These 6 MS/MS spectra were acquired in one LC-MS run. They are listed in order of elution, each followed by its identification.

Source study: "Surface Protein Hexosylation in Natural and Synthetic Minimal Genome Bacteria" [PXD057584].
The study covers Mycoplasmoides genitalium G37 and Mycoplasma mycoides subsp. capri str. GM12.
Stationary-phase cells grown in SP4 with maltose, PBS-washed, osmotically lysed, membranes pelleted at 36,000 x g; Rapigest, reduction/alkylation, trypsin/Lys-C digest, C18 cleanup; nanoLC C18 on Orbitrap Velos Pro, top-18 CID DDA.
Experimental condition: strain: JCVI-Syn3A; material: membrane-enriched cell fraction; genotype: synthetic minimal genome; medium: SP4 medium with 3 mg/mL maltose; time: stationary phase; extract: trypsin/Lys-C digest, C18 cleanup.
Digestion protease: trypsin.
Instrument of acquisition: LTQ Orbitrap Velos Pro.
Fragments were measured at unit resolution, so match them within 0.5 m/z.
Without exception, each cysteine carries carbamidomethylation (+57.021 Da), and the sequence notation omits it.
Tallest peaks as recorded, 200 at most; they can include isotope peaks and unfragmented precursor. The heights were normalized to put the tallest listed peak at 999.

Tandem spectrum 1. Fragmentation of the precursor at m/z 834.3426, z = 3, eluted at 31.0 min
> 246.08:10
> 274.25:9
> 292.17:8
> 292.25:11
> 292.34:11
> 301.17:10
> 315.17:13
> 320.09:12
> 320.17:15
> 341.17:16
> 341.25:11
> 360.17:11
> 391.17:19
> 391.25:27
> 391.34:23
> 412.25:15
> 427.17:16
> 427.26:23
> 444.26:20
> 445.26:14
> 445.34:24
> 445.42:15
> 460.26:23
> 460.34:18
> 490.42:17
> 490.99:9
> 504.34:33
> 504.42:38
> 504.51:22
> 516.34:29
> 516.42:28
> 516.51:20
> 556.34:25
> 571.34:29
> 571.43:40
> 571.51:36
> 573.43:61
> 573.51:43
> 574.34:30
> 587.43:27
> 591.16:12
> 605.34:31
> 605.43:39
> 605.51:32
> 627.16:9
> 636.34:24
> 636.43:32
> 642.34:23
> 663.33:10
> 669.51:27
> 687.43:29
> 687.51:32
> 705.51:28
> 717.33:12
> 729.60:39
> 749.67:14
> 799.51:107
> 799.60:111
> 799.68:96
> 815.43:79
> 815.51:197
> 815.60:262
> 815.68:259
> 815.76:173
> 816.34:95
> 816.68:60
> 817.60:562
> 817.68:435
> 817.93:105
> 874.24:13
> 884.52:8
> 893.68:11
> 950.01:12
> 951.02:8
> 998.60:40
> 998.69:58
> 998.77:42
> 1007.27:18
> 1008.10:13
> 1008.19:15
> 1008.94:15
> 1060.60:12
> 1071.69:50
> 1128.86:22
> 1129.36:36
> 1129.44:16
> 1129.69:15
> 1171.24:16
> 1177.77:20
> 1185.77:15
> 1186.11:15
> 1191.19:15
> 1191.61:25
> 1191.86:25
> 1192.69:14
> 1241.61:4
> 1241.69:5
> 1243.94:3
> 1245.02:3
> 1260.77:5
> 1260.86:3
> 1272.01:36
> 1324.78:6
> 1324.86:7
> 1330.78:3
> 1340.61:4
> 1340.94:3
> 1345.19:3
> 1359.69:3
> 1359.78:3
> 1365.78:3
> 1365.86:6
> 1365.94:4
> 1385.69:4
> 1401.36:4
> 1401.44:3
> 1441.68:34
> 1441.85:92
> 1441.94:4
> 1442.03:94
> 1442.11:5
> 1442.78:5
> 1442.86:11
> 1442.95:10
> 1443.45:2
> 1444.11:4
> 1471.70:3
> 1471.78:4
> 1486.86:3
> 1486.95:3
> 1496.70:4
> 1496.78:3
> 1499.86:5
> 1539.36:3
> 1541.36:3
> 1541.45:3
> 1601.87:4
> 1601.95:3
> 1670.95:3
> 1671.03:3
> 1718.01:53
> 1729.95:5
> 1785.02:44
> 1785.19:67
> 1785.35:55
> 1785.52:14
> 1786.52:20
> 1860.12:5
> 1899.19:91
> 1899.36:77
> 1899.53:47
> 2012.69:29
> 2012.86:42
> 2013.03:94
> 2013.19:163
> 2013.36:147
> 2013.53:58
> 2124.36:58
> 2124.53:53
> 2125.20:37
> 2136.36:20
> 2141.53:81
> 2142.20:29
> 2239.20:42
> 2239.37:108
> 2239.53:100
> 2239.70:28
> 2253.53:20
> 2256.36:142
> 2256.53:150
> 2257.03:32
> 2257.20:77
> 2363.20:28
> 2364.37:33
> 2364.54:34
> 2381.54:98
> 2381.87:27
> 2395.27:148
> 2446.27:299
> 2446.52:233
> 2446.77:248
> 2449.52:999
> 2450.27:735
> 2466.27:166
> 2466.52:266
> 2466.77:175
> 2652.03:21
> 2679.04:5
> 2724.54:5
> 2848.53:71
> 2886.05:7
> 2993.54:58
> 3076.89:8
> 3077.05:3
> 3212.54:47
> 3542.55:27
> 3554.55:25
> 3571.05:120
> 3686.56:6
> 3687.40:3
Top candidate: MNNENNNNDSLNENQDHYHGK
Posterior probability: 90%
Alternative assignments: nothing close
PTMs: none; Neutral mass: 2500.006 Da
Peak assignments: y17 at 2013.03, y12 at 1441.85, y18 2+ at 1071.69, y4 at 504.42, b10-H2O at 1129.36, y19 2+ at 1128.86

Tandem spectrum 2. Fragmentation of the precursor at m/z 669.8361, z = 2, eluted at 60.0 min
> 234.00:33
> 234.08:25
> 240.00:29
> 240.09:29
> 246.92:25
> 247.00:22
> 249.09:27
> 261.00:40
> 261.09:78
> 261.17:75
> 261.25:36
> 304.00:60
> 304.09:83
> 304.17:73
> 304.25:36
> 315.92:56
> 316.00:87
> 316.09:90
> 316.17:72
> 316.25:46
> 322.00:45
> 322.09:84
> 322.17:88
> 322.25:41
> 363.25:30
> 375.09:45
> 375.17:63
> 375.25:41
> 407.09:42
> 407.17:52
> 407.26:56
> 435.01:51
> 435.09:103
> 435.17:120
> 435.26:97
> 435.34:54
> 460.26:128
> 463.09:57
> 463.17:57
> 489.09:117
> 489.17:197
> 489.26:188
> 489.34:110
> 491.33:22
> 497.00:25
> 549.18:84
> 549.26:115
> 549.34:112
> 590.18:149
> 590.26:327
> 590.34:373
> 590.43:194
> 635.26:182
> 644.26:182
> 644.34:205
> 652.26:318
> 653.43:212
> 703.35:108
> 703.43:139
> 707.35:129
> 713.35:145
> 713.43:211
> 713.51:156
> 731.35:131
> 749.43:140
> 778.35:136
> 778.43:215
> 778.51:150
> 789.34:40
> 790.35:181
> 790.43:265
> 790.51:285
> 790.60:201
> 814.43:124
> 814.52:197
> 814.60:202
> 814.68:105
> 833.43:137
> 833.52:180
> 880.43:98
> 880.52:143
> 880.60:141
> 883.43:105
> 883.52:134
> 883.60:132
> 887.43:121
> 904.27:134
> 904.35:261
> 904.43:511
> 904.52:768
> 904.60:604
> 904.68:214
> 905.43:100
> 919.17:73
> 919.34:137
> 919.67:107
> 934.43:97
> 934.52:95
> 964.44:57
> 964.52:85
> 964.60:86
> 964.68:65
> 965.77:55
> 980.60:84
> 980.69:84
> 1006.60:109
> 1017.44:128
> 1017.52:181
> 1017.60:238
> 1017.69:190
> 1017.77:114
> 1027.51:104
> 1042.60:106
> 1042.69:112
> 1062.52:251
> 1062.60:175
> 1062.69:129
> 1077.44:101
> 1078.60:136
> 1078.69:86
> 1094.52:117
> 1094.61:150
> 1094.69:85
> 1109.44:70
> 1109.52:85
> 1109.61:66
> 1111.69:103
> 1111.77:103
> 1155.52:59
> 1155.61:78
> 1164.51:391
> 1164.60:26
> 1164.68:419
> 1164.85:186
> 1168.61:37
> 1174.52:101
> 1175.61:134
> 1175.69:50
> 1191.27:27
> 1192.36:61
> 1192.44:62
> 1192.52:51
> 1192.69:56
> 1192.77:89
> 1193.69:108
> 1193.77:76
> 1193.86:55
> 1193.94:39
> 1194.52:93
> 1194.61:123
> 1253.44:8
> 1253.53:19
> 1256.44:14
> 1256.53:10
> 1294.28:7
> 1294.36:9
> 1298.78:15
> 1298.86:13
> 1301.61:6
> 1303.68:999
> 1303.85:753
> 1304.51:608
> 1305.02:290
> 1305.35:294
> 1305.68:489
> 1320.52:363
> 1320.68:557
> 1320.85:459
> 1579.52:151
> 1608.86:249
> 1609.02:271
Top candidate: SSFINSLTNNNK
Posterior probability: 90%
Alternative assignments: nothing close
PTMs: none; Neutral mass: 1337.658 Da
Peak assignments: y8 at 904.52, y10 at 1164.68, y5 at 590.34, y7 at 790.51, y9 at 1017.60, y4 at 489.17, b8-NH3 at 833.52, b7 at 749.43, y6 at 703.43, b10 at 1078.60, b11-NH3 at 1175.61, b7-H2O at 731.35, b4 at 435.17, b5 at 549.26, b11-H2O at 1174.52, b11 at 1192.77, b3 at 322.17, b9 at 964.60, b3-H2O at 304.09, y2 at 261.09, y3 at 375.17, a4 at 407.26

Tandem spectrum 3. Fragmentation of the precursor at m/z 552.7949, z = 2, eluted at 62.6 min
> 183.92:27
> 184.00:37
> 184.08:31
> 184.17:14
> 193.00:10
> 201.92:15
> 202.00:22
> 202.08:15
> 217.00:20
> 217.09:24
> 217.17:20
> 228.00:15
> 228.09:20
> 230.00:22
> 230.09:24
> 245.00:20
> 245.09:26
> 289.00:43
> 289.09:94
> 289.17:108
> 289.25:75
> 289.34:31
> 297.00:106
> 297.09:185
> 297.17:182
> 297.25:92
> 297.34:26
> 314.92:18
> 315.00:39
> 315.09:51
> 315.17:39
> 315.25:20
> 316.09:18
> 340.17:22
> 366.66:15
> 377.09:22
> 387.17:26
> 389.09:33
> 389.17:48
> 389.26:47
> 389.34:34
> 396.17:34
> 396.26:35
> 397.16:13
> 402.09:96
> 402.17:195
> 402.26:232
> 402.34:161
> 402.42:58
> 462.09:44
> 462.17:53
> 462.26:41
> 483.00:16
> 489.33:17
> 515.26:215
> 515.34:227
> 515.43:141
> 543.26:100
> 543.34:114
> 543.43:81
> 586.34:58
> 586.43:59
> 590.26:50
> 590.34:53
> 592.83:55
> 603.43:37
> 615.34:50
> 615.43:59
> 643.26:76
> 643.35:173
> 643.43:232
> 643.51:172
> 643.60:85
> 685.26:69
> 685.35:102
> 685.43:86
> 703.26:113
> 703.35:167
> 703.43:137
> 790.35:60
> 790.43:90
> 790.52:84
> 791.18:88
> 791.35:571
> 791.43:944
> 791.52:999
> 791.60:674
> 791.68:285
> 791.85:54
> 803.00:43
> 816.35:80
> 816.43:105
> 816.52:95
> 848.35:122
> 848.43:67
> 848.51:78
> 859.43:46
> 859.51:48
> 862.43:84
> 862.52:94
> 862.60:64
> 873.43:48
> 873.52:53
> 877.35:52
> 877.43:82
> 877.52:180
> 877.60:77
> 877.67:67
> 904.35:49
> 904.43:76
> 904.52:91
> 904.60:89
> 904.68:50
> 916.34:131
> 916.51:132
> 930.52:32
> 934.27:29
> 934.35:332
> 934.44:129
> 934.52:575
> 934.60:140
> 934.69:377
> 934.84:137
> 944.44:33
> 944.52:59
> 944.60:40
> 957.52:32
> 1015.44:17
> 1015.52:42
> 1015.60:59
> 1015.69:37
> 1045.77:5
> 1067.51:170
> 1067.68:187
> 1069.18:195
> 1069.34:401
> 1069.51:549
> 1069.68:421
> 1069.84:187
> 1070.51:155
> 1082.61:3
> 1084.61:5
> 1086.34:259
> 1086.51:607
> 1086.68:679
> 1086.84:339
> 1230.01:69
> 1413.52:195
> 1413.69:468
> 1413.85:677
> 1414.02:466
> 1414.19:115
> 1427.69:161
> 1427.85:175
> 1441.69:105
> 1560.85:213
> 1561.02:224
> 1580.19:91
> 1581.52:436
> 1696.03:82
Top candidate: GIGSM[+15.9949]GAIINR
Posterior probability: 90%
Alternative assignments: nothing close
PTMs: oxidation on M5; Neutral mass: 1103.575 Da
Peak assignments: y9 at 934.52, y6 at 643.43, y3 at 402.26, y4 at 515.34, b4-H2O at 297.09, y8 at 877.52, b8 at 703.35, y9-H2O at 916.51, y2 at 289.17, b9 at 816.43, b8-H2O at 685.35, y7 at 790.43, y5 at 586.43, b5 at 462.17, b7 at 590.34, b4 at 315.09, y8-H2O at 859.51, b10 at 930.52

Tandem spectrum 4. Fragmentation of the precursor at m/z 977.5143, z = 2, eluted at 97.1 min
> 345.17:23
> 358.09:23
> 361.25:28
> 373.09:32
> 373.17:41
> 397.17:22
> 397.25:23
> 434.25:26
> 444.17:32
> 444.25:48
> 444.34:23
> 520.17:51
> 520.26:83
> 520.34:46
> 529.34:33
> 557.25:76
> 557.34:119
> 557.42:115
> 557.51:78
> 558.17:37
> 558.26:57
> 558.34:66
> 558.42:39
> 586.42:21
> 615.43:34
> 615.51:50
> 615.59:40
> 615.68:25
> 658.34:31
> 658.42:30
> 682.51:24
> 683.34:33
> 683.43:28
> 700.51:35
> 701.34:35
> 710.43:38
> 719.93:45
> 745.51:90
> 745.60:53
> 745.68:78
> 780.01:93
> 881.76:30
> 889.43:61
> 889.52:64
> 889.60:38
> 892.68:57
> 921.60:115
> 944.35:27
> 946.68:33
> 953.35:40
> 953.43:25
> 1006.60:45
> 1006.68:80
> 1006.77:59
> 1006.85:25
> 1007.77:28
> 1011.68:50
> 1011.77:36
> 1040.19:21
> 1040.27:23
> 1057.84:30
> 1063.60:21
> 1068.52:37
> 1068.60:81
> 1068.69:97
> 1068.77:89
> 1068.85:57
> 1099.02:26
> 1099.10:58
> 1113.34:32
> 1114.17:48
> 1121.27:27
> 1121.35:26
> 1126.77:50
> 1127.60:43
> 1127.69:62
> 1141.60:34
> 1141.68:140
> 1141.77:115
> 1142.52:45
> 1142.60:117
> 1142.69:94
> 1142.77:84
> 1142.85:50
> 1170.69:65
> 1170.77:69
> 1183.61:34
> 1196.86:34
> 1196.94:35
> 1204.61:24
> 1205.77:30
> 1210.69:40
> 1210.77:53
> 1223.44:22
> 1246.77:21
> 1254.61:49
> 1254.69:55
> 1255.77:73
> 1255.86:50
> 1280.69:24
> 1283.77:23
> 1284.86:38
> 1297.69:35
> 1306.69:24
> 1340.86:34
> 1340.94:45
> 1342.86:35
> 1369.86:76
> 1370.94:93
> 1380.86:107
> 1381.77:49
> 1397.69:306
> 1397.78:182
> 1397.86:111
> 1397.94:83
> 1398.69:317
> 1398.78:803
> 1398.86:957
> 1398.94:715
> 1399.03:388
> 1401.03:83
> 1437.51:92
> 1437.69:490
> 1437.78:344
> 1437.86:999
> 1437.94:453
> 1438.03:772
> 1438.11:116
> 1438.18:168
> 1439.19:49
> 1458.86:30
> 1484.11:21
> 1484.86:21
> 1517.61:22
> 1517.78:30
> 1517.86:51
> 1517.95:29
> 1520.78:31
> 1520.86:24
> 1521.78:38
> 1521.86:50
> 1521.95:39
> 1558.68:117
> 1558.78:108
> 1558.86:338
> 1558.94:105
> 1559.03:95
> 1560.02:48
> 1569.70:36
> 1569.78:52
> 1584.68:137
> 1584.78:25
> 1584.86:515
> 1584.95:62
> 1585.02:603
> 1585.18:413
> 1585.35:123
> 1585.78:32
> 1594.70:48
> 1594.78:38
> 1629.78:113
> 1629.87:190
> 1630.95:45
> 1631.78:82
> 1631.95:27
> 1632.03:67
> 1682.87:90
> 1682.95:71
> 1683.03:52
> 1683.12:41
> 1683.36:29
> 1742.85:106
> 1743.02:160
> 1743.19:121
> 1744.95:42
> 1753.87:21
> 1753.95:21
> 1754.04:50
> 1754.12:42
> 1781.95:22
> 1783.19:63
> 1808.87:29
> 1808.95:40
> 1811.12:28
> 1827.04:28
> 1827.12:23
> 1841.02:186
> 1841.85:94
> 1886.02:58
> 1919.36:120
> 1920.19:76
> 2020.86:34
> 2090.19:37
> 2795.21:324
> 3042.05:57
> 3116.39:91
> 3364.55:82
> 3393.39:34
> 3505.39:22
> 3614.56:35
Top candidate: LVIACPMYNFSTPVTLK
Posterior probability: 90%
Alternative assignments: nothing close
PTMs: only the fixed ones; Neutral mass: 1953.014 Da
Peak assignments: y16 at 1841.02, y12 at 1397.78, b5 or y5 at 557.34, y16 13C at 1841.85, y7 at 745.51, y9 at 1006.68, y8 at 892.68, a5 at 529.34, y6 at 658.34, y3 at 361.25, b4 at 397.25, y11-NH3 at 1283.77

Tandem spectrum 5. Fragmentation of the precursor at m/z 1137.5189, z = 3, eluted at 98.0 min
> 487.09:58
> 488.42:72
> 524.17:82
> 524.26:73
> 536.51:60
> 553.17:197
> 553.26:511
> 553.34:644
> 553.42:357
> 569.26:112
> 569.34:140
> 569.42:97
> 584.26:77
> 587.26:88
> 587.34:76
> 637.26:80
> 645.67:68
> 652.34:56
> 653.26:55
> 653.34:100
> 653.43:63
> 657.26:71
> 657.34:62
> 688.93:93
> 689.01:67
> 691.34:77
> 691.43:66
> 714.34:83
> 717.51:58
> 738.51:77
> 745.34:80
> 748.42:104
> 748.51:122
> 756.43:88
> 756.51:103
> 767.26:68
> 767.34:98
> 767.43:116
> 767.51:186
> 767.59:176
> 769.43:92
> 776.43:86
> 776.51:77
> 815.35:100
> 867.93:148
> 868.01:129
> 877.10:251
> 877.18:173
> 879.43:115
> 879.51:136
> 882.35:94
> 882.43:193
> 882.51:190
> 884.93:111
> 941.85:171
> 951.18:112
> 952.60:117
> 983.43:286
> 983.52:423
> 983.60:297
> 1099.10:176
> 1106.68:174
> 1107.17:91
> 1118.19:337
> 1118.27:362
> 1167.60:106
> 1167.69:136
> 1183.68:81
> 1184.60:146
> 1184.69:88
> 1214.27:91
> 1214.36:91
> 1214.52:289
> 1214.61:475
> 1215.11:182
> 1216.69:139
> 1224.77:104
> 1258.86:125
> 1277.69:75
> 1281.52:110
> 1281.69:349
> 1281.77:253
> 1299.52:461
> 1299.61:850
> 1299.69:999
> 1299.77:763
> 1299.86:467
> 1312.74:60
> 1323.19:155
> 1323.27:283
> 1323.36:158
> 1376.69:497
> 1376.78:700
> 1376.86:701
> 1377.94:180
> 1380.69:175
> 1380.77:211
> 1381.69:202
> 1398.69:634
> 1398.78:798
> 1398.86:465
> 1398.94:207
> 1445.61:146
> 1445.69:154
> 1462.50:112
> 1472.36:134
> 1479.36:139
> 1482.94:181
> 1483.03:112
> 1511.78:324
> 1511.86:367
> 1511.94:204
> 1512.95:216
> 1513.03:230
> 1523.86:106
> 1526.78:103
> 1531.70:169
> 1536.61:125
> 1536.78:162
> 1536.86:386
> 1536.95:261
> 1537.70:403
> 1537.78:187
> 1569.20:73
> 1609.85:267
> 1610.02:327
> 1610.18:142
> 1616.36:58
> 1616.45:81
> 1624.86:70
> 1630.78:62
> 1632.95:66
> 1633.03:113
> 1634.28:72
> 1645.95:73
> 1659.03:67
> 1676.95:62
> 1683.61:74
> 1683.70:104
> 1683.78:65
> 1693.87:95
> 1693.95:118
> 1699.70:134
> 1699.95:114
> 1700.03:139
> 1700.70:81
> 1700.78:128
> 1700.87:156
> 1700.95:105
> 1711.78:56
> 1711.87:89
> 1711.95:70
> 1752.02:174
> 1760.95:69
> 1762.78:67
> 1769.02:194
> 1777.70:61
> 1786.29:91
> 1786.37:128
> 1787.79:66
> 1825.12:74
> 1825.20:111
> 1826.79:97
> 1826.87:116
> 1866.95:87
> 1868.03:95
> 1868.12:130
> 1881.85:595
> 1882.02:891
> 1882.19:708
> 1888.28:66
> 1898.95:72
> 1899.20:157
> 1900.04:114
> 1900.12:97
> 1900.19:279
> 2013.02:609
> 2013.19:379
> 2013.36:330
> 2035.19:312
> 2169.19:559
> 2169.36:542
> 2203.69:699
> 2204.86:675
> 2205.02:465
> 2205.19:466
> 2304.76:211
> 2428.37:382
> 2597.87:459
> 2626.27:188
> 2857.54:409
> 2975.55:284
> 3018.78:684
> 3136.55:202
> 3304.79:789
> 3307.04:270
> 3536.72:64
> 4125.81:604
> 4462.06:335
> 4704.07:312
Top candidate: NTGGGTVYQDLGNVCYSLIVDNSTDDVDYQK
Posterior probability: 90%
Alternative assignments: nothing close
PTMs: only the fixed ones; Neutral mass: 3409.535 Da
Peak assignments: y11 at 1299.69, y12 at 1398.78, b14 at 1376.86, y4 at 553.34, b19 at 2013.02, b23 2+ at 1214.61, y8 at 983.52, b15 at 1536.86, b23 at 2428.37, y13 at 1511.86, y11-H2O at 1281.69, y17 at 2035.19, b18 at 1900.19, b29 at 3136.55, y7 at 882.43, b25-H2O at 2626.27, y6 at 767.51, b14 13C at 1377.94, b11 at 1106.68, y10 at 1184.60, b7-H2O at 569.34, b16 at 1700.03, y10-NH3 at 1167.69, y15-H2O at 1693.95, b30 2+ at 1633.03, y25 2+ at 1462.50, b17-H2O 2+ at 884.93, y13 2+ at 756.51, b14 2+ at 688.93, y15 at 1711.87, b7 at 587.26, b13 at 1277.69, b6 at 488.42, y14 at 1624.86, y5 at 652.34

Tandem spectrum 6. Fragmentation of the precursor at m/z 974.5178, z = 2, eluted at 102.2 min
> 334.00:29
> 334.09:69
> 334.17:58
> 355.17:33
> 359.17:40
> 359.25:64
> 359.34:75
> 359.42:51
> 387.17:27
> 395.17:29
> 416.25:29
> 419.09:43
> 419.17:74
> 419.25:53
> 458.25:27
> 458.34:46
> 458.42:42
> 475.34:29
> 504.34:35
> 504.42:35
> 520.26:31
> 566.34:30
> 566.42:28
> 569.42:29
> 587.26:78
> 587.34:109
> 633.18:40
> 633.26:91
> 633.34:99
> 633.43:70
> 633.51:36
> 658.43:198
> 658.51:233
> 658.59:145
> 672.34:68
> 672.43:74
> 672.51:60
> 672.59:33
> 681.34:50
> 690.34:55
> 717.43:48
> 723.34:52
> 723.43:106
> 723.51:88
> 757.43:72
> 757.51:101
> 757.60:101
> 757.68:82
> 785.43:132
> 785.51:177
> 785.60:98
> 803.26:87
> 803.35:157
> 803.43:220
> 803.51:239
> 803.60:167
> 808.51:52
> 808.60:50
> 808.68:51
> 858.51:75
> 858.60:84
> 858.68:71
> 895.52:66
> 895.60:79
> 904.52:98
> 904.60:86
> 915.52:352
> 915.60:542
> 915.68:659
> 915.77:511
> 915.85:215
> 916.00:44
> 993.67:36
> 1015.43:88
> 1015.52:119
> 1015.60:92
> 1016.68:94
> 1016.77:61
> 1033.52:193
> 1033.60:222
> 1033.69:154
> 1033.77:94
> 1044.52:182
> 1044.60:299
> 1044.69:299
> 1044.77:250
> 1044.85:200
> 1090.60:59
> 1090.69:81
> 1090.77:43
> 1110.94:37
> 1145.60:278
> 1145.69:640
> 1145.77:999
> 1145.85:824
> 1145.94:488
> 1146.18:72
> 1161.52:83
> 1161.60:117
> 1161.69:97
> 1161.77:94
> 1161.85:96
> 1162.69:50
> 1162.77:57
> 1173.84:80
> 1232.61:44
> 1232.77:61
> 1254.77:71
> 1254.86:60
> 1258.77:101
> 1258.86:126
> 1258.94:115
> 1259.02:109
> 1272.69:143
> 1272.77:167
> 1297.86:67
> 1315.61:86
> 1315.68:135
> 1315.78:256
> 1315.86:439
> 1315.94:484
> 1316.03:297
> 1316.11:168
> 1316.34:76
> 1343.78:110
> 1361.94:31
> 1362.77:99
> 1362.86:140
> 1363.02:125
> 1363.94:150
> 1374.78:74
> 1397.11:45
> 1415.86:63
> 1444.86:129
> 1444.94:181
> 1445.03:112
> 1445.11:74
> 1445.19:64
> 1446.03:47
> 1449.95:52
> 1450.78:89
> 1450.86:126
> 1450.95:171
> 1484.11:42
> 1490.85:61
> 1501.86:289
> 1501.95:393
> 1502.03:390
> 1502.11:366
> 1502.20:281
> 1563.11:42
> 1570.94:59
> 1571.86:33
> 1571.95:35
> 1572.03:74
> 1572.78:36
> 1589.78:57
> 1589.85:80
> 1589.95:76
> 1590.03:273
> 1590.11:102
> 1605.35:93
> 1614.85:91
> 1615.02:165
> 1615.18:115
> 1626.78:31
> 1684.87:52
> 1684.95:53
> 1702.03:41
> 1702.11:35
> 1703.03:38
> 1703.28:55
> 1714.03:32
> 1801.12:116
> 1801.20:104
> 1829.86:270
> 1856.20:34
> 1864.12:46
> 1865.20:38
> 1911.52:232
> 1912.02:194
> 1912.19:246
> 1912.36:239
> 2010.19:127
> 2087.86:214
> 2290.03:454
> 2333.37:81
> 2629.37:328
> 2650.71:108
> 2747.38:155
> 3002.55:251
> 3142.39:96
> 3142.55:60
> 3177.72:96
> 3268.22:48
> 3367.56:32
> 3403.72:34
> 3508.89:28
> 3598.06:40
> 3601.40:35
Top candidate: FADIGEGLTEGTVAEVLVK
Posterior probability: 90%
Alternative assignments: nothing close
PTMs: none; Neutral mass: 1947.021 Da
Peak assignments: y11 at 1145.77, y9 at 915.68, y13 at 1315.94, y15 at 1501.95, y10 at 1044.69, b16 at 1590.03, b8 at 803.51, y6 at 658.51, b10 at 1033.60, y14 at 1444.94, b8-H2O at 785.51, b13-H2O at 1272.77, y16 at 1615.02, y12 at 1258.86, b10-H2O at 1015.52, y18 at 1801.12, b14-H2O at 1343.78, y5 at 587.34, y7 at 757.51, b6 at 633.34, b9 at 904.52, y8 at 858.60, b11 at 1090.69, y3 at 359.34, b7-H2O at 672.43, b16-H2O at 1572.03, b3 at 334.09, y13-H2O at 1297.86, b15 at 1490.85, b7 at 690.34, b17-H2O at 1684.95, a4 at 419.25, y4 at 458.42, y15-H2O at 1484.11, b5 at 504.42, b14 at 1361.94, y5-H2O at 569.42